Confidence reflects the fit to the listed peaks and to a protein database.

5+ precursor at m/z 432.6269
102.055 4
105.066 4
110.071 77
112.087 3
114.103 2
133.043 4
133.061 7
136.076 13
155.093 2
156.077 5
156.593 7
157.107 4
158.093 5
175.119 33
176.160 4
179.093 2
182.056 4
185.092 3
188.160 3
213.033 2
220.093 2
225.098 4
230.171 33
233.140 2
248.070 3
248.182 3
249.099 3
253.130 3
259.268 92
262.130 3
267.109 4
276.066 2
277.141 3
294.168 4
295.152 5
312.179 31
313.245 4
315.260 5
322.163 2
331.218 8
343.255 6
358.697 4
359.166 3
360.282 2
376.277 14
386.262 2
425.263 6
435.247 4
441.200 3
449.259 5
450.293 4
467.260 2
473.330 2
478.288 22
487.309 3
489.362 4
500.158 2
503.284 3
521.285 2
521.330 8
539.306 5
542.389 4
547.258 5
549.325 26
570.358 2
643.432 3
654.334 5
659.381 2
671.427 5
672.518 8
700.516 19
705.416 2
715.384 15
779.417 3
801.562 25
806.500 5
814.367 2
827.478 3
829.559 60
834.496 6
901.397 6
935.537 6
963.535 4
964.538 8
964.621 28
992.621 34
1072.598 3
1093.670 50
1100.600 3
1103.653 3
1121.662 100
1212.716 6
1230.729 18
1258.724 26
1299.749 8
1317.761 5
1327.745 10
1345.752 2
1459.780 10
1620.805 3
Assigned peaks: y1 = 175.12, y2 = 312.18, y2++ = 156.59, y3 = 425.26, y4 = 539.31, y5 = 654.33, y6 = 814.37, y7 = 901.40, b1 = 343.26, b2 = 700.52, b3 = 829.56, b4 = 992.62, b5 = 1121.66, b6 = 1258.72, b7 = 1345.75, b7+++ = 449.26, b9 = 1620.81, y1-H2O = 157.11, y1-NH3 = 158.09, y2-H2O = 294.17, y2-NH3 = 295.15, b5-H2O = 1103.65, b7-H2O = 1327.75, a1 = 315.26, a2 = 672.52, a3 = 801.56, a4 = 964.62, a5 = 1093.67, a6 = 1230.73, a7 = 1317.76, internal HS = 225.10, internal SC[Carbamidomethyl] = 248.07, internal EH-H2O = 249.10, internal EH = 267.11, internal C[Carbamidomethyl]D = 276.07, internal K[TMT6plex]E = 487.31, internal HSC[Carbamidomethyl]D = 500.16, internal K[TMT6plex]EYE = 779.42, imm(E) = 102.06, imm(H) = 110.07, imm(R-NH3) = 112.09, imm(C(cam)) = 133.04, imm(Y) = 136.08, intact tag = 230.17
Best candidate: [TMT6plex]-IK[TMT6plex]EYEHSC[Carbamidomethyl]DNLHR, 99%
Molecular formula: C87[13C]8H149N25[15N]2O28S; Mass error: -0.6 ppm; Matched intensity: 65%; Cleavages seen: 12 of 12; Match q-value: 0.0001; Measured neutral mass: 2158.098 Da

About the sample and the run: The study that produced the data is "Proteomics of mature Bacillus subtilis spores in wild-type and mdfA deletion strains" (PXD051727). Organism(s): Bacillus subtilis PY79. The sample: strain: PY79; material: mature spores; extract: high pH reversed-phase peptide fraction; fraction: 3. Digested with trypsin. MS instrument: Orbitrap Fusion.